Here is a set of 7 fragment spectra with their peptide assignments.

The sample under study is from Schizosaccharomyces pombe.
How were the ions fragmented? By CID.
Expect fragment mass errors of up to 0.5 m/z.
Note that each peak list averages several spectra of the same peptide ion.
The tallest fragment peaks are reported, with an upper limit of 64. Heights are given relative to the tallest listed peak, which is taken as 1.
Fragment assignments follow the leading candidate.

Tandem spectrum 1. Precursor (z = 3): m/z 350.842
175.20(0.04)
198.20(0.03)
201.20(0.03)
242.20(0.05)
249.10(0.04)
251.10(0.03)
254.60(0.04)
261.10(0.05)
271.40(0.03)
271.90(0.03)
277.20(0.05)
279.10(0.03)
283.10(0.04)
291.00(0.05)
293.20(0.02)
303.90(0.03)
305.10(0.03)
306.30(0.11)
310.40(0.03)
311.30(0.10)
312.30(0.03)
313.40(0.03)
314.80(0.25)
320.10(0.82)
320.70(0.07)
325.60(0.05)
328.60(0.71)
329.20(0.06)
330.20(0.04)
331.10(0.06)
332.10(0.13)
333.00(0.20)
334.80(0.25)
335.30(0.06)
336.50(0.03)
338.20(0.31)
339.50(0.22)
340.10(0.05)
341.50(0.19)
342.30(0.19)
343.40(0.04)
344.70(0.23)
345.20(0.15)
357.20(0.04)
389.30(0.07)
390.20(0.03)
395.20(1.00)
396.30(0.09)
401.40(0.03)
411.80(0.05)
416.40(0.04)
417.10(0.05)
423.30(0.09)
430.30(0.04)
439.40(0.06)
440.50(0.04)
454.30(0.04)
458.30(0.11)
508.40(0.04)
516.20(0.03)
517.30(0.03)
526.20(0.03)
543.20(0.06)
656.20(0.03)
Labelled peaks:
  175.20 y1
  338.20 y2
  395.20 y3
  508.40 y4
  543.20 b5
  328.60 b6++
  345.20 parent-H2O+++
  396.30 y3 isotope
Hits:
- SHGFNLGYR, probability 0.95

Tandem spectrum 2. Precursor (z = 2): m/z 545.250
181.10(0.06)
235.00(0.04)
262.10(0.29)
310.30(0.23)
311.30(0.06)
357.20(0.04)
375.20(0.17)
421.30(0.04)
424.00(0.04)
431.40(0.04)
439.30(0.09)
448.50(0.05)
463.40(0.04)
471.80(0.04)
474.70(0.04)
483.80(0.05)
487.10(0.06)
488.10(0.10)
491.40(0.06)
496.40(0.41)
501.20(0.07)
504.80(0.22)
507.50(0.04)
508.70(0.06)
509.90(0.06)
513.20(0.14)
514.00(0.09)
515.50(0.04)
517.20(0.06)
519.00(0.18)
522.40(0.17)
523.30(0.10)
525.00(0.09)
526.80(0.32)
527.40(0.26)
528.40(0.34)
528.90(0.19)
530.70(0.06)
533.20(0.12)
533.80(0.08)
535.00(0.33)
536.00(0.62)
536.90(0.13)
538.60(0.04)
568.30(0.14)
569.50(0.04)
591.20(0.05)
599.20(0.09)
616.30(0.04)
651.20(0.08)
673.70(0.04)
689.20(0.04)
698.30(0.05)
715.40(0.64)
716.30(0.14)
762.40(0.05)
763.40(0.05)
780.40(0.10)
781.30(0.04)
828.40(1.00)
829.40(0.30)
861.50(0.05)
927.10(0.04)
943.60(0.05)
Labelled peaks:
  310.30 y2
  439.30 y3
  568.30 y4
  715.40 y5
  828.40 y6
  262.10 b2
  375.20 b3
  522.40 b4
  651.20 b5
  780.40 b6
  421.30 y3-H2O
  698.30 y5-NH3
  357.20 b3-H2O
  762.40 b6-H2O
  536.00 parent-H2O++
  716.30 y5 isotope
  781.30 b6 isotope
  829.40 y6 isotope
Hits:
- NM[+15.9949]LFEEYK, probability 0.99

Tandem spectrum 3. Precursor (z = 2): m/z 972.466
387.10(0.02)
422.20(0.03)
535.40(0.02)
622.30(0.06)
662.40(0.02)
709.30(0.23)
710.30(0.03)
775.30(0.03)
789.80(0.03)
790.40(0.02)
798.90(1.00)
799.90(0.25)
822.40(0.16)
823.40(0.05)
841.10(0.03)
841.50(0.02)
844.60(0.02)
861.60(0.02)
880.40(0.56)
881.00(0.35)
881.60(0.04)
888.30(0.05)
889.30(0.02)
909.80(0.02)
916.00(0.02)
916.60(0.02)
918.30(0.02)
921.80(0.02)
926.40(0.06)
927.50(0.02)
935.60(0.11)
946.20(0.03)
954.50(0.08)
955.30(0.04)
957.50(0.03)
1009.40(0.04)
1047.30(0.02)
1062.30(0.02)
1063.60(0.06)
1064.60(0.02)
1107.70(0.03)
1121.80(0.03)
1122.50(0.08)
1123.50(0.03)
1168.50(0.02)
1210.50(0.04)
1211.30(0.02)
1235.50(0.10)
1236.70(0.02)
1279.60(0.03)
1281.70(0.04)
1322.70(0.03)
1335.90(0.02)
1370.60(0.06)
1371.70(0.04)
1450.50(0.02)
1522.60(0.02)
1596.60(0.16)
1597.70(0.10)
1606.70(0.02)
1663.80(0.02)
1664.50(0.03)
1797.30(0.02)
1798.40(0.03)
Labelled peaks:
  422.20 y3
  535.40 y4
  622.30 y5
  709.30 y6
  822.40 y7
  935.60 y8
  1063.60 y9
  1210.50 y10
  1370.60 y11
  1596.60 y13
  798.90 y13++
  880.40 y14++
  1009.40 b8
  1122.50 b9
  1235.50 b10
  1322.70 b11
  1522.60 b13
  710.30 y6 isotope
  823.40 y7 isotope
  1064.60 y9 isotope
  1123.50 b9 isotope
  1211.30 y10 isotope
  1236.70 b10 isotope
  1371.70 y11 isotope
  1597.70 y13 isotope
Hits:
- LAYPEC[+57.0215]FQIISSLC[+57.0215]DK, probability 0.99

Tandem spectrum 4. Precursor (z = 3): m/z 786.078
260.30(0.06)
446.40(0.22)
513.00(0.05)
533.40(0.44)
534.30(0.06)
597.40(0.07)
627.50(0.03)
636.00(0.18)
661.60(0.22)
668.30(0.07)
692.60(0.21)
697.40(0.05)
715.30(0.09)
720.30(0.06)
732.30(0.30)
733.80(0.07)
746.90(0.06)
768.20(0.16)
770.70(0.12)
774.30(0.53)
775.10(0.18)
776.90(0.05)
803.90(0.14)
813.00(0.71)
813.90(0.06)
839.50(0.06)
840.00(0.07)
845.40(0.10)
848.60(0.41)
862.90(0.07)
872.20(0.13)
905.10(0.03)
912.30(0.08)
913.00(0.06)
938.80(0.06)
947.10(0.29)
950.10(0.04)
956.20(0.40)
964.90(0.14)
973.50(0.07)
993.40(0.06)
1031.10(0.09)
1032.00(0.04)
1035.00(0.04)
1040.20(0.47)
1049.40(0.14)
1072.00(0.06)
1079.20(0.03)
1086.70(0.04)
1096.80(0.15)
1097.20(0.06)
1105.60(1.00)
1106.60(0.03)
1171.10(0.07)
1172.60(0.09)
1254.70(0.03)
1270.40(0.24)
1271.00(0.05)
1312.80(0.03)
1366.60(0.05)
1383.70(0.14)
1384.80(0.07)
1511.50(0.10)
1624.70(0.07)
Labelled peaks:
  260.30 y2
  446.40 y3
  533.40 y4
  661.60 y5
  732.30 y6
  845.40 y7
  973.50 y8
  1086.70 y9
  872.20 y15++
  964.90 y16++
  1079.20 y18++
  1270.40 b11
  636.00 b11++
  1383.70 b12
  692.60 b12++
  1511.50 b13
  1624.70 b14
  813.00 b14++
  848.60 b15++
  956.20 b17++
  1049.40 b18++
  1105.60 b19++
  715.30 y6-NH3
  862.90 y15-H2O++
  668.30 b6-NH3
  1366.60 b12-NH3
  803.90 b14-H2O++
  839.50 b15-H2O++
  947.10 b17-H2O++
  1040.20 b18-H2O++
  1096.80 b19-H2O++
  912.30 b8-NH3 or b16++
  534.30 y4 isotope
  1384.80 b12 isotope
Hits:
- QALDWADEEIVLQLAQSWIK, probability 0.99

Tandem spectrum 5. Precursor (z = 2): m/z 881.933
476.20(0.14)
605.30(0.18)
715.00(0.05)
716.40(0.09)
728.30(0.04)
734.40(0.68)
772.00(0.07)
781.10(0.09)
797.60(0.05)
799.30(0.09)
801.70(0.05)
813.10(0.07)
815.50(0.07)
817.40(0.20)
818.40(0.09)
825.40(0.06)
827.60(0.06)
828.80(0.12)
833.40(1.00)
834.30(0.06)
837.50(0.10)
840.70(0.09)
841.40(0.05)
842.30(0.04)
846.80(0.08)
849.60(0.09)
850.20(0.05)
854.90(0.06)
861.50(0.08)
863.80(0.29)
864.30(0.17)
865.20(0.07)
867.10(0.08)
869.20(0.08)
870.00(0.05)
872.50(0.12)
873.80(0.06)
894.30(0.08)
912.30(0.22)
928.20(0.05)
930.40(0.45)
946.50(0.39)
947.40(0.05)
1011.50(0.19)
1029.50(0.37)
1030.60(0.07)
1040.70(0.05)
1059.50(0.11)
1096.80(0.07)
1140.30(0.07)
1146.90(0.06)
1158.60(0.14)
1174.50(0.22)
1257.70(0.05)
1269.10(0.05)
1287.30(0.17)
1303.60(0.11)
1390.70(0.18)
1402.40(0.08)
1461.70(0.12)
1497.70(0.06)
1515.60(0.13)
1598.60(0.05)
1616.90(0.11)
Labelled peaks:
  476.20 y4
  605.30 y5
  734.40 y6
  833.40 y7
  946.50 y8
  1059.50 y9
  1174.50 y10
  1303.60 y11
  1390.70 y12
  1461.70 y13
  781.10 y14++
  817.40 b8
  930.40 b9
  1029.50 b10
  1158.60 b11
  1515.60 b14
  716.40 y6-H2O
  815.50 y7-H2O
  799.30 b8-H2O
  1011.50 b10-H2O
  1497.70 b14-H2O
  818.40 b8 isotope
  834.30 y7 isotope
  947.40 y8 isotope
  1030.60 b10 isotope
Hits:
- SDVASEDLIVEEDITK, probability 0.99

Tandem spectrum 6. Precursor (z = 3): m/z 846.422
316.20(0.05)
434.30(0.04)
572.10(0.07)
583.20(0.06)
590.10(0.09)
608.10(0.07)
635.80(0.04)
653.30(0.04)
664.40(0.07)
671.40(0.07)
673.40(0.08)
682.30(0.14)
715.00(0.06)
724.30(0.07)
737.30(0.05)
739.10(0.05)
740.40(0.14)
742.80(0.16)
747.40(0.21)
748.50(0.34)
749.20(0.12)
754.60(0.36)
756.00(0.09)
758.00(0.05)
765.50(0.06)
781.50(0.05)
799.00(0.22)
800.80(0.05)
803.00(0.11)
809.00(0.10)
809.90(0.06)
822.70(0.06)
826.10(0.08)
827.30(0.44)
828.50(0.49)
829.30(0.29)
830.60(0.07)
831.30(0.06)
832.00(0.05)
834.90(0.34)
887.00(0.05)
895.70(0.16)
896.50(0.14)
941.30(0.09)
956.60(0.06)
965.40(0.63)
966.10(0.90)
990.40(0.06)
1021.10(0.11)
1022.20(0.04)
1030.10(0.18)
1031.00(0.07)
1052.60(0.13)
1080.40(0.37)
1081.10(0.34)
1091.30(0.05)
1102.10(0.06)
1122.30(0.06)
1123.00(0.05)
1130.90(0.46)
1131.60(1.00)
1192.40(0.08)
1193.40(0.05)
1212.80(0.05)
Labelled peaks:
  434.30 y4
  747.40 y7
  990.40 y9
  1192.40 y11
  682.30 y13++
  799.00 y15++
  965.40 y18++
  1030.10 y19++
  1080.40 y20++
  1130.90 y21++
  754.60 y21+++
  1212.80 y22++
  809.00 y22+++
  608.10 b5
  941.30 b8
  673.40 b12++
  895.70 b16++
  1052.60 b19++
  1102.10 b20++
  1021.10 y19-H2O++
  1193.40 y11 isotope
Hits:
- LYTTEPVHPHAVTTNEPTDVSTK, probability 0.99

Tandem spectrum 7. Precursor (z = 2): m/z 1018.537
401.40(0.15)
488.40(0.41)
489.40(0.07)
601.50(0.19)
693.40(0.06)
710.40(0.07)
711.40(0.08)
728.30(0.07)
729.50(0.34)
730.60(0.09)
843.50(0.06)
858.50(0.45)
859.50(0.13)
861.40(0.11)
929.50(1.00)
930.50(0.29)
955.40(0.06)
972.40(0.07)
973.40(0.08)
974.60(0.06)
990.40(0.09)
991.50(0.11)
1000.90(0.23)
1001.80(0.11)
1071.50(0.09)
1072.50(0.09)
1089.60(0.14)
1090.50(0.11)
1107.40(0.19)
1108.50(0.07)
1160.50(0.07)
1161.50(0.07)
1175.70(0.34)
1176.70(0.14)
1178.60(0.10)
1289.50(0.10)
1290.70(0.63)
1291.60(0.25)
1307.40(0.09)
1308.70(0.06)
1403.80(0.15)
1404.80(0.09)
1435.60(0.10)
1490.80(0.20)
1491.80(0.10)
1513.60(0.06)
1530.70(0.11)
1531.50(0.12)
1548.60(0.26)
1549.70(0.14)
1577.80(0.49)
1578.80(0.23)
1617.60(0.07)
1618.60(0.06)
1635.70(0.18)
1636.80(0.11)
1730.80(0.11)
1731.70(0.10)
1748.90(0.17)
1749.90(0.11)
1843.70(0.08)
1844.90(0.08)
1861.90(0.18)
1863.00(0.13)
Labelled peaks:
  401.40 y3
  488.40 y4
  601.50 y5
  729.50 y6
  858.50 y7
  929.50 y8
  1175.70 y10
  1290.70 y11
  1403.80 y12
  1490.80 y13
  1577.80 y14
  861.40 b9
  1107.40 b11
  1178.60 b12
  1435.60 b14
  1548.60 b15
  1635.70 b16
  1748.90 b17
  711.40 y6-H2O
  693.40 y12-H2O++
  728.30 b8-H2O
  843.50 b9-H2O
  990.40 b10-H2O
  991.50 b10-NH3
  1089.60 b11-H2O
  1160.50 b12-H2O
  1161.50 b12-NH3
  1289.50 b13-H2O
  1530.70 b15-H2O
  1730.80 b17-H2O
  1861.90 b18 or y17
  489.40 y4 isotope
  730.60 y6 isotope
  859.50 y7 isotope
  930.50 y8 isotope
  1108.50 b11 isotope
  1176.70 y10 isotope
  1291.60 y11 isotope
  1404.80 y12 isotope
  1491.80 y13 isotope
  1531.50 b15-H2O isotope
  1549.70 b15 isotope
  1578.80 y14 isotope
  1636.80 b16 isotope
  1731.70 b17-H2O isotope
  1749.90 b17 isotope
Hits:
- SSNGISSLDFVAEQISLLR, probability 0.99